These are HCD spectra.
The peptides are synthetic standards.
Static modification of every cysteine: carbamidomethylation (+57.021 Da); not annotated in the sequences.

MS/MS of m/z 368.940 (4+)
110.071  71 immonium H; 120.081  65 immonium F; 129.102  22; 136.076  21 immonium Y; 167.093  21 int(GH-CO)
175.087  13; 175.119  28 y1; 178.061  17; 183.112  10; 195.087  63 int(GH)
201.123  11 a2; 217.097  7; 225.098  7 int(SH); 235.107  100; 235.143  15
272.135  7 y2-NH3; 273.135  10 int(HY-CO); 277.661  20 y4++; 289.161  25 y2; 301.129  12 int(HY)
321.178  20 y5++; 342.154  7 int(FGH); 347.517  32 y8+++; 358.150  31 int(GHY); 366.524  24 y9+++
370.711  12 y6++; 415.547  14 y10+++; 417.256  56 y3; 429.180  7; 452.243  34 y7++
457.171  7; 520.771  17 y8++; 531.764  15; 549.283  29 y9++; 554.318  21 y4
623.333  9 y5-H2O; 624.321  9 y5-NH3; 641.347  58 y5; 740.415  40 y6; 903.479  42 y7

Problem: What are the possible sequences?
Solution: LDFGHYVSHKNR (very strong)

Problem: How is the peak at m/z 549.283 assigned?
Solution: What appears at m/z 549.283 is y9++, namely the last 9 residues (GHYVSHKNR), charge 2+.

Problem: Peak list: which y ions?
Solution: y1, y2, y3, y4, y5, y6, y7, y8, y9 and y10.